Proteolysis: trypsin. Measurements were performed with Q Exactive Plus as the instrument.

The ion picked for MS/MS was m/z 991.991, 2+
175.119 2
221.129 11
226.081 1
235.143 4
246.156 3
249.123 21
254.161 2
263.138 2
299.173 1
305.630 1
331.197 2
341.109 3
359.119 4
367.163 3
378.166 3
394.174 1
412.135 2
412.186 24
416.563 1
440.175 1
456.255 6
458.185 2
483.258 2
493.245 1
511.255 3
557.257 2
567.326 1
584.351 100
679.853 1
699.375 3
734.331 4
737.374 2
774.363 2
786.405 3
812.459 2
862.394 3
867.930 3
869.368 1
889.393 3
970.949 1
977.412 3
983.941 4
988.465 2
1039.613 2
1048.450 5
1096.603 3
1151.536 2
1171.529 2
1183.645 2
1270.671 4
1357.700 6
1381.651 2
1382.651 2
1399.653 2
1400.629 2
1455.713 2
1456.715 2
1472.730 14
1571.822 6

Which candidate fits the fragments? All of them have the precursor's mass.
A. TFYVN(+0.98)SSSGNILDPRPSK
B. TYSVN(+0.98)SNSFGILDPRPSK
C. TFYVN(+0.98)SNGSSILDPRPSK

(A)
The number of matched b and y ions is 17 for A, 6 for B and 15 for C.

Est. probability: 0.98
Fragment matches: {"221.129": "a2", "235.143": "internal YV-CO", "249.123": "b2", "254.161": "internal PR", "263.138": "internal YV", "331.197": "y3", "378.166": "internal YVN(+0.98)", "394.174": "b3-H2O", "412.186": "b3", "483.258": "a4", "493.245": "b4-H2O", "511.255": "b4", "567.326": "y5-NH3", "584.351": "y5", "699.375": "y6", "786.405": "y15 2+", "812.459": "y7", "867.930": "y16 2+", "869.368": "b8-H2O", "1096.603": "y10", "1171.529": "b11", "1183.645": "y11", "1270.671": "y12", "1357.700": "y13", "1399.653": "b13", "1455.713": "y14-NH3", "1456.715": "y14-NH3 iso1", "1472.730": "y14", "1571.822": "y15"}